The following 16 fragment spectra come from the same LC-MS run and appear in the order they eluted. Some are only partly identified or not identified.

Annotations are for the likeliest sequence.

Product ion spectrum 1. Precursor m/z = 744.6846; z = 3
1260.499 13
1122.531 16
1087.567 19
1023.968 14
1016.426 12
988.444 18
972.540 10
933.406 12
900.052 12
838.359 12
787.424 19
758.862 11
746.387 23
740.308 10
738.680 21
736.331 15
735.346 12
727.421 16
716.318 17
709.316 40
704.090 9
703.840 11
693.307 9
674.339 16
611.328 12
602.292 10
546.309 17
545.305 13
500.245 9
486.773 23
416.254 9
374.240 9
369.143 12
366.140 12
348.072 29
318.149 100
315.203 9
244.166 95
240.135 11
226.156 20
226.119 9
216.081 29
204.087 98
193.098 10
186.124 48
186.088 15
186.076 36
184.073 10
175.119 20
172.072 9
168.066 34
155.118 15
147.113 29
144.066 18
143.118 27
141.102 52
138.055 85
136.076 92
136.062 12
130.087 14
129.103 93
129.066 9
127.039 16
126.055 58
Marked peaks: [(147.113, "y1 +K"), (244.166, "y2 +P"), (129.103, "y1-H2O"), (130.087, "y1-NH3"), (226.156, "y2-H2O"), (738.680, "p-H2O+++")]
Best hit: QN[Deamidated]GQDGDASATTSNQQQGAKPK
Confidence: 0.40
Other candidates: QNGQDGDASATTSNQQQGAKPK picked at isotope +1, probability 0.10
The 1 Da shift has two readings: isotope or deamidation.

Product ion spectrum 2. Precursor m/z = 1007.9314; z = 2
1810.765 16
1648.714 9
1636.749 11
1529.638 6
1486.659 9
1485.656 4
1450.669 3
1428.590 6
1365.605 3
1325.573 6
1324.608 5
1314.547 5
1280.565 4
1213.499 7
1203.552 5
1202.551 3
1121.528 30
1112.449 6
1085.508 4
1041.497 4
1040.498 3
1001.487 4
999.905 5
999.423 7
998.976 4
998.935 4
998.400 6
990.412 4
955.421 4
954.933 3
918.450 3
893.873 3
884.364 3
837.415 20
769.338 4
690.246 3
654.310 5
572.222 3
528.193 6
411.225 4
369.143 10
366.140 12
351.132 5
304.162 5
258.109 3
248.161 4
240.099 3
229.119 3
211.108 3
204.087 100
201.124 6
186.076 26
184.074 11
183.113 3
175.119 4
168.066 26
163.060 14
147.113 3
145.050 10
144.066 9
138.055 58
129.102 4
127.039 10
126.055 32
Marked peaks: [(147.113, "y1 +K"), (248.161, "y2 +T"), (411.225, "y3 +Y"), (654.310, "y6 +GGE"), (769.338, "y7 +D"), (884.364, "y8 +D"), (998.400, "y9 +N"), (1112.449, "y10 +N"), (1213.499, "y11 +T"), (1314.547, "y12 +T"), (1428.590, "y13 +N"), (1529.638, "y14 +T"), (893.873, "y16++ +EQ"), (229.119, "b2 +EV"), (129.102, "y1-H2O"), (211.108, "b2-H2O"), (201.124, "a2"), (999.423, "p-NH3++")]
Best hit: EVEQTNTTNNDDGGEYTK
Confidence: 0.90
Modified residues: none
Monoisotopic mass: 2013.8399 Da
Termini: one end was not made by the enzyme

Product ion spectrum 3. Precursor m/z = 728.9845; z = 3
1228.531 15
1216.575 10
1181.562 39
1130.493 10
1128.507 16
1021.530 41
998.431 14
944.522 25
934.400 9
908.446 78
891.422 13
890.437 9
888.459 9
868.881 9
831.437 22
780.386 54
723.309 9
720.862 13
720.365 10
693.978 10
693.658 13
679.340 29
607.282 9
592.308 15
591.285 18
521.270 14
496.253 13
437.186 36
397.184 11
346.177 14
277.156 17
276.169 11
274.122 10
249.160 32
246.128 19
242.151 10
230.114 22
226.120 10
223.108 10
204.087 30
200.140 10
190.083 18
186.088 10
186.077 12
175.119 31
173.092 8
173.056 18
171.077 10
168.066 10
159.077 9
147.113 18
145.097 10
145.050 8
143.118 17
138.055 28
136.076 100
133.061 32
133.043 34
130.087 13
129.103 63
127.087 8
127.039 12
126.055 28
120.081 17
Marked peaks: [(133.061, "y1 +N"), (190.083, "y2 +G"), (868.881, "b15++"), (934.400, "b16++ +M"), (998.431, "b17++ +Q"), (173.056, "y2-NH3"), (223.108, "a2"), (723.309, "p-NH3+++"), (136.076, "Imm-Y")]
Best hit: YSNIEPSDHQHLDAEMQGN
Confidence: 0.80

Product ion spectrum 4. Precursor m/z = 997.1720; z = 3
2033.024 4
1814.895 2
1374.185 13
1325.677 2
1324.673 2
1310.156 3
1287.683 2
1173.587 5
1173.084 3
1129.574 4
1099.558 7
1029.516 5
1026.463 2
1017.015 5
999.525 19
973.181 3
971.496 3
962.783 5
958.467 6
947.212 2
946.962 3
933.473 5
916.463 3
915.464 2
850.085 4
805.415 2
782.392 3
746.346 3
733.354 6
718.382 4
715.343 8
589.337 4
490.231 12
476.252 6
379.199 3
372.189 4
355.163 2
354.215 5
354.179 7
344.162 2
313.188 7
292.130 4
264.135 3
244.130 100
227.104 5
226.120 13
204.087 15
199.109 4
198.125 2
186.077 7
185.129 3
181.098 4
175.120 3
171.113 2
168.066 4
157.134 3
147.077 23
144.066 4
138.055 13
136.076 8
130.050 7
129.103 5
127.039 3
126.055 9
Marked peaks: [(147.077, "y1 +Q"), (244.130, "y2 +P"), (372.189, "y3 +Q"), (733.354, "y6 +PTY"), (958.467, "y8 +PQ"), (916.463, "y15++"), (185.129, "b2 +AL"), (313.188, "b3 +Q"), (476.252, "b4 +Y"), (589.337, "b5 +I"), (718.382, "b6 +E"), (805.415, "b7 +S"), (933.473, "b8 +Q"), (130.050, "y1-NH3"), (226.120, "y2-H2O"), (227.104, "y2-NH3"), (354.179, "y3-H2O"), (355.163, "y3-NH3"), (715.343, "y6-H2O"), (915.464, "b8-H2O"), (157.134, "a2"), (171.113, "internal-PT-CO"), (181.098, "internal-PT-H2O"), (199.109, "internal-PT"), (264.135, "internal-QY-CO"), (292.130, "internal-QY"), (354.215, "internal-PQK"), (490.231, "internal-TYQP"), (746.346, "internal-PQQTYQ"), (136.076, "Imm-Y")]
Best hit: ALQYIESQPQKPQQTYQPQPTYQPQ
Confidence: 0.99
Modified residues: none
Monoisotopic mass: 2988.4618 Da
Termini: one end was not made by the enzyme

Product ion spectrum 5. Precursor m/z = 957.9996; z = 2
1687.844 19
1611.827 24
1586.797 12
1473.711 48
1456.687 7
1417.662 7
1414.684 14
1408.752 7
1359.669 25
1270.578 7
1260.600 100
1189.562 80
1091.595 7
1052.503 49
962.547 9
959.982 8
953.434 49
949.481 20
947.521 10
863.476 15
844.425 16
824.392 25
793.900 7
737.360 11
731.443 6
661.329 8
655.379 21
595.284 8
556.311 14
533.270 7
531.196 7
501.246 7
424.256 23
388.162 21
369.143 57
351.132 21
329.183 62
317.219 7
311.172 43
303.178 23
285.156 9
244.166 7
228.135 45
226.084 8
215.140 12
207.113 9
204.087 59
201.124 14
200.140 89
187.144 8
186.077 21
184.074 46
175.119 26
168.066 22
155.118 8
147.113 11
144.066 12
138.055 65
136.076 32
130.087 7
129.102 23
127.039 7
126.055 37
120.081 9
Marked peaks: [(175.119, "y1 +R"), (303.178, "y2 +Q"), (533.270, "y4 +TE"), (661.329, "y5 +Q"), (824.392, "y6 +Y"), (953.434, "y7 +E"), (1052.503, "y8 +V"), (1189.562, "y9 +H"), (595.284, "y9++"), (1260.600, "y10 +A"), (1359.669, "y11 +V"), (1473.711, "y12 +N"), (737.360, "y12++"), (1586.797, "y13 +I"), (793.900, "y13++"), (1687.844, "y14 +T"), (844.425, "y14++"), (228.135, "b2 +[Carbamidomethyl]-GI"), (329.183, "b3 +T"), (556.311, "b5 +IN"), (655.379, "b6 +V"), (863.476, "b8 +AH"), (962.547, "b9 +V"), (1091.595, "b10 +E"), (1456.687, "y12-NH3"), (311.172, "b3-H2O"), (424.256, "b4-H2O"), (200.140, "a2"), (949.481, "p-NH3++"), (187.144, "internal-IT-CO"), (215.140, "internal-IT"), (285.156, "internal-NVA"), (136.076, "Imm-Y")]
Best hit: [Carbamidomethyl]-GITINVAHVEYQTEQR
Confidence: 0.70

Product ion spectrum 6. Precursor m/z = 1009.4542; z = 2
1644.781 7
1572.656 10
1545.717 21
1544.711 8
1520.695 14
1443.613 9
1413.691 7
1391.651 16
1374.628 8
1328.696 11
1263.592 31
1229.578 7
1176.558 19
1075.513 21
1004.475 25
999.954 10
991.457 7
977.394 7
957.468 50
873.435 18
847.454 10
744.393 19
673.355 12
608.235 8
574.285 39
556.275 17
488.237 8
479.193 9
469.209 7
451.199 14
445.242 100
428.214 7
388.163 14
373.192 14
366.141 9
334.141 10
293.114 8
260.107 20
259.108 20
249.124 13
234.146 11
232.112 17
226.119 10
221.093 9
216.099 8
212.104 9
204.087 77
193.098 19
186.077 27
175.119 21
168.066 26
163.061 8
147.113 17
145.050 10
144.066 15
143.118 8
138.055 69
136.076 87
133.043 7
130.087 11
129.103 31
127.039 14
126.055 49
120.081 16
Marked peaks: [(147.113, "y1 +K"), (234.146, "y2 +S"), (445.242, "y4 +PN"), (574.285, "y5 +E"), (673.355, "y6 +V"), (744.393, "y7 +A"), (873.435, "y8 +E"), (1004.475, "y9 +M"), (1075.513, "y10 +A"), (1176.558, "y11 +T"), (1263.592, "y12 +S"), (1391.651, "y13 +Q"), (1520.695, "y14 +E"), (334.141, "b3 +EFG"), (1443.613, "b13"), (1572.656, "b14 +E"), (129.103, "y1-H2O"), (130.087, "y1-NH3"), (428.214, "y4-NH3"), (556.275, "y5-H2O"), (1374.628, "y13-NH3"), (259.108, "b2-H2O"), (479.193, "b4-H2O"), (608.235, "b5-H2O"), (249.124, "a2"), (193.098, "internal-GY-CO"), (212.104, "internal-PN"), (216.099, "internal-QS"), (221.093, "internal-GY"), (293.114, "internal-YE"), (120.081, "Imm-F"), (136.076, "Imm-Y")]
Best hit: EFGYEQSTAMEAVEPNSK picked at isotope +1
Confidence: 0.99
Modified residues: none
Monoisotopic mass: 2015.8782 Da

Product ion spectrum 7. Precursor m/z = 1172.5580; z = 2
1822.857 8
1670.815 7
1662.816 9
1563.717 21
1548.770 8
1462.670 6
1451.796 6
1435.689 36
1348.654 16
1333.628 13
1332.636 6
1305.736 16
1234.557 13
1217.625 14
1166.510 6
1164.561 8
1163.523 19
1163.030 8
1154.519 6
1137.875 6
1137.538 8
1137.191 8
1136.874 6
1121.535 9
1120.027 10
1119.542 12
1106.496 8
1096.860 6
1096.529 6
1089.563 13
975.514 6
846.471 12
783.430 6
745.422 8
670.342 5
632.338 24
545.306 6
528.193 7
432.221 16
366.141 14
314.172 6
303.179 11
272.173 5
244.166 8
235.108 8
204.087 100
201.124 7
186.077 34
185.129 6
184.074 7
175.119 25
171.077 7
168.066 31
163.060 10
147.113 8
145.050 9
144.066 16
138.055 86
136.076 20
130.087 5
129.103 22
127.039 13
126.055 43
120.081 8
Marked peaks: [(175.119, "y1 +R"), (303.179, "y2 +Q"), (432.221, "y3 +E"), (545.306, "y4 +I"), (632.338, "y5 +S"), (745.422, "y6 +L"), (846.471, "y7 +T"), (975.514, "y8 +E"), (1089.563, "y9 +N"), (1217.625, "y10 +Q"), (1348.654, "y11 +M"), (1435.689, "y12 +S"), (1548.770, "y13 +L"), (1662.816, "y14 +N"), (1822.857, "y15 +C[Carbamidomethyl]"), (235.108, "b2 +YA"), (1163.030, "p-H2O++"), (1163.523, "p-NH3++"), (136.076, "Imm-Y")]
Best hit: YAASQC[Carbamidomethyl]NLSMQNETLSIEQR picked at isotope +1
Confidence: 0.98
Modified residues: carbamidomethylation on C6
Monoisotopic mass: 2342.0631 Da

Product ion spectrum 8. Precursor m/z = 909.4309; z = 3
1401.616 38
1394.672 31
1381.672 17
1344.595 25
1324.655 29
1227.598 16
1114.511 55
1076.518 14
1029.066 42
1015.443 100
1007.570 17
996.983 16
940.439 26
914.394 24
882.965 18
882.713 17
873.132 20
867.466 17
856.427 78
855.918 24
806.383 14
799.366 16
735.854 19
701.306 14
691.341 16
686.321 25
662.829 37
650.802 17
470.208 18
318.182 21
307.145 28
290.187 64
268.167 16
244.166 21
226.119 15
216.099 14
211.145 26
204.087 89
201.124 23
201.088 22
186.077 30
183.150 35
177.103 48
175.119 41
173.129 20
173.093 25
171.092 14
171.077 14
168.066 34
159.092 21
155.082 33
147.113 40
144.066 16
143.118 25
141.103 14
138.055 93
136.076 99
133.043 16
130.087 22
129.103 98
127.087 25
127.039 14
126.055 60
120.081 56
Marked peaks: [(147.113, "y1 +K"), (307.145, "y2 +C[Carbamidomethyl]"), (470.208, "y3 +Y"), (799.366, "y6 +TDL"), (914.394, "y7 +D"), (1015.443, "y8 +T"), (1114.511, "y9 +V"), (1227.598, "y10 +L"), (1324.655, "y11 +P"), (662.829, "y11++"), (1381.672, "y12 +G"), (691.341, "y12++"), (201.088, "b2 +AE"), (1344.595, "b14"), (1401.616, "b15 +G"), (701.306, "b15++"), (806.383, "b17++ +PL"), (855.918, "b18++ +V"), (129.103, "y1-H2O"), (130.087, "y1-NH3"), (173.093, "a2"), (226.119, "internal-AGP"), (268.167, "internal-GPL"), (133.043, "Imm-C(cam)"), (136.076, "Imm-Y"), (856.427, "b18++ isotope")]
Best hit: AEGEEGEKGESLGAGPLVTDTDLYC[Carbamidomethyl]K picked at isotope +1
Confidence: 0.90
Modified residues: carbamidomethylation on C25
Monoisotopic mass: 2724.2436 Da

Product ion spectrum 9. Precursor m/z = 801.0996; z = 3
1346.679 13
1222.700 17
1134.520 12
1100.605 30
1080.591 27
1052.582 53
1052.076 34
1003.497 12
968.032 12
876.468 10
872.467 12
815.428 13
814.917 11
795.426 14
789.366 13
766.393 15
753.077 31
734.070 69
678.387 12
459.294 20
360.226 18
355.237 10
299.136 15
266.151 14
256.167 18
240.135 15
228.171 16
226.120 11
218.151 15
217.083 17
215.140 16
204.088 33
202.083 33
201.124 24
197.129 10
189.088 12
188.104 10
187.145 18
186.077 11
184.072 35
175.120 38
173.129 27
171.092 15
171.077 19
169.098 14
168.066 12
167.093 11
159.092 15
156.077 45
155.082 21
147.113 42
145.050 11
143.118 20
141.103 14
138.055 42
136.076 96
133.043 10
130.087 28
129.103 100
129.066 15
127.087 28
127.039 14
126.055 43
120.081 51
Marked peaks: [(147.113, "y1 +K"), (218.151, "y2 +A"), (360.226, "y4 +AA"), (459.294, "y5 +V"), (1052.582, "y10"), (1222.700, "y12 +GI"), (968.032, "y18++"), (1052.076, "y20++ +PA"), (1100.605, "y21++ +P"), (734.070, "y21+++"), (753.077, "y22+++ +G"), (202.083, "b2 +[Carbamidomethyl]-SG"), (299.136, "b3 +P"), (129.103, "y1-H2O"), (130.087, "y1-NH3"), (201.124, "y2-NH3"), (184.072, "b2-H2O"), (795.426, "p-NH3+++"), (240.135, "internal-PAA"), (256.167, "internal-AAL"), (266.151, "internal-PPA"), (355.237, "internal-IVAA"), (136.076, "Imm-Y")]
Best hit: [Carbamidomethyl]-SGPPAALLDHYGISQQHIVAAAK
Confidence: 0.40

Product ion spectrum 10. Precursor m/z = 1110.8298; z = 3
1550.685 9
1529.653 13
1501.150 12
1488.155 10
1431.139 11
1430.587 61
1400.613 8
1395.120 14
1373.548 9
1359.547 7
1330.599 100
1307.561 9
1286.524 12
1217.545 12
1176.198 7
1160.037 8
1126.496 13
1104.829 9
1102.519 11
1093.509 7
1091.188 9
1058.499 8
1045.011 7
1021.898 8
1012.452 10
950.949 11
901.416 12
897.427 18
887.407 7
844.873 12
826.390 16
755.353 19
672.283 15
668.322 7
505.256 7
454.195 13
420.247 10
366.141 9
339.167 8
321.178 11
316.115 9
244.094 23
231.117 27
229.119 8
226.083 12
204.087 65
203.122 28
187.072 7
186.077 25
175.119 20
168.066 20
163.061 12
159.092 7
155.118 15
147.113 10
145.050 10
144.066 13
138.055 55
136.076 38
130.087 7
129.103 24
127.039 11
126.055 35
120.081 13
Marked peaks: [(175.119, "y1 +R"), (505.256, "y4 +C[Carbamidomethyl]GI"), (668.322, "y5 +Y"), (755.353, "y6 +S"), (826.390, "y7 +A"), (897.427, "y8 +A"), (1012.452, "y9 +D"), (1126.496, "y10 +N"), (1286.524, "y11 +C[Carbamidomethyl]"), (1430.587, "y13 +GS"), (1529.653, "y14 +V"), (1307.561, "y23++"), (1400.613, "y24++ +W"), (1501.150, "y26++ +SN"), (1550.685, "y27++ +V"), (231.117, "b2 +VM"), (1217.545, "b10"), (844.873, "b14++"), (901.416, "b15++ +L"), (950.949, "b16++ +V"), (203.122, "a2"), (1104.829, "p-H2O+++"), (136.076, "Imm-Y"), (159.092, "Imm-W")]
Best hit: VMVSNWNDDRVEQDLVGSC[Carbamidomethyl]NDAASYC[Carbamidomethyl]GIR
Confidence: 0.99
Modified residues: carbamidomethylation on C19 and carbamidomethylation on C26
Monoisotopic mass: 3329.4500 Da
Termini: one end was not made by the enzyme

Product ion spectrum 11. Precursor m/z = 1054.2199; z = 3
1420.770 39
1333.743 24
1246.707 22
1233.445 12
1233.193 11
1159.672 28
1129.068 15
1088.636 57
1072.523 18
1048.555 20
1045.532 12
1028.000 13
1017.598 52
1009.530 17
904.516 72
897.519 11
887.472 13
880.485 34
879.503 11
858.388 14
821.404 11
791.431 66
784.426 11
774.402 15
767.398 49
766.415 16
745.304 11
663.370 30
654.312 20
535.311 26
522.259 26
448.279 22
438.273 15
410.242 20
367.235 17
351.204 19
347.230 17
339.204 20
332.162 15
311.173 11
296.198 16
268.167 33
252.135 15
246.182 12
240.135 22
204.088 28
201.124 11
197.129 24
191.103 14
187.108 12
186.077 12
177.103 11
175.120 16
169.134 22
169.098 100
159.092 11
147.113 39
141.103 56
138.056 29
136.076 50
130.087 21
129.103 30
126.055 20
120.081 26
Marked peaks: [(147.113, "y1 +K"), (246.182, "y2 +V"), (347.230, "y3 +T"), (448.279, "y4 +T"), (535.311, "y5 +S"), (663.370, "y6 +Q"), (791.431, "y7 +Q"), (904.516, "y8 +I"), (1017.598, "y9 +L"), (1088.636, "y10 +A"), (1159.672, "y11 +A"), (1246.707, "y12 +S"), (1333.743, "y13 +S"), (1420.770, "y14 +S"), (784.426, "b6"), (821.404, "b14++"), (1072.523, "b20++"), (1129.068, "b21++ +L"), (129.103, "y1-H2O"), (130.087, "y1-NH3"), (774.402, "y7-NH3"), (240.135, "b2-NH3"), (654.312, "b5-NH3"), (766.415, "b6-H2O"), (767.398, "b6-NH3"), (879.503, "b7-H2O"), (880.485, "b7-NH3"), (1009.530, "b8-NH3"), (1028.000, "b19-H2O++"), (169.098, "internal-VS-H2O"), (187.108, "internal-VS"), (201.124, "internal-SL")]
Best hit: QKD[Carbamidomethyl]ELIIEGNSLEDVSSSAALIQQSTTVK
Confidence: 0.25
Other candidates: QKDE[Carbamidomethyl]LIIEGNSLEDVSSSAALIQQSTTVK, probability 0.20; QK[Carbamidomethyl]DELIIEGNSLEDVSSSAALIQQSTTVK, probability 0.10
The fragments leave the site open.

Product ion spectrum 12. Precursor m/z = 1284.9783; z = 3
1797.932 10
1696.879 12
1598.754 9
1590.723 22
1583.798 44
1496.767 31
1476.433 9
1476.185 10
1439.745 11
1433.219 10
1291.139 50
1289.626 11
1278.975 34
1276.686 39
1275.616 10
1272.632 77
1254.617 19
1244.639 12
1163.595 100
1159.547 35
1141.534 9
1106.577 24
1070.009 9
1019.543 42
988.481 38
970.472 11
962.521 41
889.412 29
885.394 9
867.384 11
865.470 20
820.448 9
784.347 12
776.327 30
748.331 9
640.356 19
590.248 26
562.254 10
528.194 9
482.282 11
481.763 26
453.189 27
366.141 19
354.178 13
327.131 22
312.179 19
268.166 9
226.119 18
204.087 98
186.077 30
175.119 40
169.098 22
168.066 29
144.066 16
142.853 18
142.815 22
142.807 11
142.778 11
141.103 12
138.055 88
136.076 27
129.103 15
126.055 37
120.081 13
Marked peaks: no ion series assigned
Best hit: no confident match

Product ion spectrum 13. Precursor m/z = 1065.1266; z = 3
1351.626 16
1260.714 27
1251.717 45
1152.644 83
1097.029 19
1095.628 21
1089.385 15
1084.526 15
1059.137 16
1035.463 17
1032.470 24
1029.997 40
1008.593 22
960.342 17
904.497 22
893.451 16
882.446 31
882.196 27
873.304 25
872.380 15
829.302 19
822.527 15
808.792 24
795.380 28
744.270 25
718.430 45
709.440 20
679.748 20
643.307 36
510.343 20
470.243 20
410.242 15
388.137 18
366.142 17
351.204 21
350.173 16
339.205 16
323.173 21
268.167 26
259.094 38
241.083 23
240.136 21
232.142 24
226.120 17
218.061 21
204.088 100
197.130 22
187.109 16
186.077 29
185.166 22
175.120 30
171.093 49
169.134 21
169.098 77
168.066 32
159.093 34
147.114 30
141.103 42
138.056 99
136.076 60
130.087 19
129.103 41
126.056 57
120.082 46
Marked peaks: [(147.114, "y1 +K"), (510.343, "y4 +HLL"), (709.440, "y6 +AQ"), (822.527, "y7 +L"), (1008.593, "y9 +GE"), (1095.628, "y10 +S"), (1152.644, "y11 +G"), (1251.717, "y12 +V"), (829.302, "b8"), (960.342, "b9 +M"), (1089.385, "b10 +E"), (129.103, "y1-H2O"), (130.087, "y1-NH3"), (679.748, "b13-H3PO4++"), (744.270, "b14-H3PO4++"), (808.792, "b15-H3PO4++"), (1032.470, "p-H3PO4+++"), (388.137, "internal-EEE")]
Best hit: SGDDHTSEMES[Phospho]AEEEEVVGSGELAQHLLK
Confidence: 0.95
Modified residues: phosphorylation on S11
Monoisotopic mass: 3192.3442 Da

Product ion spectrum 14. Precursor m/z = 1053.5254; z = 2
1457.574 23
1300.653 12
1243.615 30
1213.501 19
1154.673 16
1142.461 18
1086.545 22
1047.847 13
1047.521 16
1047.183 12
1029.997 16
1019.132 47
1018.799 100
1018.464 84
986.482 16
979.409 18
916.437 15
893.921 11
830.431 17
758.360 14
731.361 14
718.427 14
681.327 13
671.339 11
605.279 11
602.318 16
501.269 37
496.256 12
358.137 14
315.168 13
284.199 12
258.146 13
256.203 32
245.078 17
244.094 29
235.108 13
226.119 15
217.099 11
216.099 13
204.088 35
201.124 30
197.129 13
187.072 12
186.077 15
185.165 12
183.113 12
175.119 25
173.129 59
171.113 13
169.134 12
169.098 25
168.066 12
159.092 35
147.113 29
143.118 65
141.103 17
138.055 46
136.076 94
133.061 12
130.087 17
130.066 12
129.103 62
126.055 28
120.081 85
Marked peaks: [(147.113, "y1 +K"), (496.256, "y4 +PDH"), (916.437, "y7 +LFC[Carbamidomethyl]"), (1086.545, "y9 +AV"), (171.113, "b1 +[Carbamidomethyl]-I"), (284.199, "b2 +I"), (758.360, "b6"), (129.103, "y1-H2O"), (130.087, "y1-NH3"), (143.118, "a1"), (256.203, "a2"), (120.081, "Imm-F"), (136.076, "Imm-Y")]
Best hit: [Carbamidomethyl]-IIEETDYVAVLFC[Carbamidomethyl]PDHK
Confidence: 0.40

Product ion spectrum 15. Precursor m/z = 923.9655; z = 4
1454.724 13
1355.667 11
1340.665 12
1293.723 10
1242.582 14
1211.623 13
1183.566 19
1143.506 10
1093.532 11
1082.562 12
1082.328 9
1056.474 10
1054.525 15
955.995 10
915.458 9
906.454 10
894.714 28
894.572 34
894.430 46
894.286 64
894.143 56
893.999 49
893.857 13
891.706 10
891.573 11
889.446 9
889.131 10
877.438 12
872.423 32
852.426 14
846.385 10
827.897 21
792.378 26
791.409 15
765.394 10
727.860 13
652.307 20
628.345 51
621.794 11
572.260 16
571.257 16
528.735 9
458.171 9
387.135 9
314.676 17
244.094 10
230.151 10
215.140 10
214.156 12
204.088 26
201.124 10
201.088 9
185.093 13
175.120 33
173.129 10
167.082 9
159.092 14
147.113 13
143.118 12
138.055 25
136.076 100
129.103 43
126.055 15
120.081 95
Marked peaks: no ion series assigned
Best hit: no confident match

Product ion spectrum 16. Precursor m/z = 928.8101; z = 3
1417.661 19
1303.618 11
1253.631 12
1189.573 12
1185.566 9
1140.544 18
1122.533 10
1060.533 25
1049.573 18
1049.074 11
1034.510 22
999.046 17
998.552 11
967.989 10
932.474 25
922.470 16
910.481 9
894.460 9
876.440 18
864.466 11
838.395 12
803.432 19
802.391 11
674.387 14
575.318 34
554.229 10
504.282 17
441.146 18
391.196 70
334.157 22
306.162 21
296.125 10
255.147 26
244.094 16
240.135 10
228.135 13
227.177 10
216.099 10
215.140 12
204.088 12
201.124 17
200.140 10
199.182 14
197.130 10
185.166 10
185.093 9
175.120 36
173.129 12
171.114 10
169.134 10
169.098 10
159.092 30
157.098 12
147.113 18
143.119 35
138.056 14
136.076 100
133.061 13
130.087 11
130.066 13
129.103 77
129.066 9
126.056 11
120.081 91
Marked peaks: [(255.147, "y2 +HV"), (910.481, "y9"), (998.552, "y19++"), (1049.074, "y20++ +T"), (157.098, "b2 +GV"), (129.103, "a2"), (922.470, "p-NH3+++"), (136.076, "Imm-Y"), (999.046, "y19++ isotope"), (1049.573, "y20++ isotope")]
Best hit: GVGN[Deamidated]GNDATGLVANAQRYIAQAASQVHV picked at isotope +2
Confidence: 0.35
Other candidates: GVGNGNDATGLVAN[Deamidated]AQRYIAQAASQVHV picked at isotope +2, probability 0.10; GVGNGN[Deamidated]DATGLVANAQRYIAQAASQVHV picked at isotope +2, probability 0.05; GVGNGNDATGLVANAQRYIAQAASQVHV picked at isotope +3, probability 0.05
The 1 Da shift has two readings: isotope or deamidation.

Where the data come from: The sample derives from Bombyx mori. Proteolysis was carried out with trypsin. MS/MS on Q Exactive HF, fragmentation by HCD.